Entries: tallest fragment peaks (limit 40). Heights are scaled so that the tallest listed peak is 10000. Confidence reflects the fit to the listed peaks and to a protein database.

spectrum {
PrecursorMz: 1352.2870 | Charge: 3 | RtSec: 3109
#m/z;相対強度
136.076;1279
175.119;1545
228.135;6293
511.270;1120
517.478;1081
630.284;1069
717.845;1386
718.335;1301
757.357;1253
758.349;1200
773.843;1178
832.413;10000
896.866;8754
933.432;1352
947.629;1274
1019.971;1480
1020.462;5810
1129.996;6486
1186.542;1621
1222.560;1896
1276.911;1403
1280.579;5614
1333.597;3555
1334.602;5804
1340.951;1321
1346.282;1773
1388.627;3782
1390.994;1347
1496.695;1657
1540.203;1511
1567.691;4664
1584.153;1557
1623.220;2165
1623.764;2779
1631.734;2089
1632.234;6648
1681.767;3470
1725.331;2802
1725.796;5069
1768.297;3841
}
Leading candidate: LNYQSSVQGSSQSQSTLGYSSSSQQSSQYHPSHQAHR at M+1, probability 0.90
Calculated monoisotopic mass: 4052.8233 Da | Bonds covered: 12 of 36 | Source protein: Cyclin-dependent kinase 19 (CDK19, Q9BWU1) | Location: 465-501 | Organism: Homo sapiens | Precursor neutral mass: 4053.839 Da (M+1 peak) | Order not shown by the fragments: L1-N2, Y3-Q4, S5-V7, G9-Q14, S15-T16, G18-Y19, S20-Q25, S26-H30, P31-H33, Q34-H36
What each peak is:
136.076  imm(Y)
175.119  y1
228.135  b2
511.270  y4
717.845  y12^2
718.335  y6-NH3
832.413  y7
1019.971  y18^2
1129.996  y20^2
1186.542  y21^2
1280.579  y23^2
1346.282  prec-NH3^3
1567.691  y29^2
1623.220  y30-NH3^2
1631.734  y30^2
1632.234  y30^2+i
1768.297  y33^2

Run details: Sample from Homo sapiens. Peptides were generated by digestion with trypsin. Fragmentation: HCD.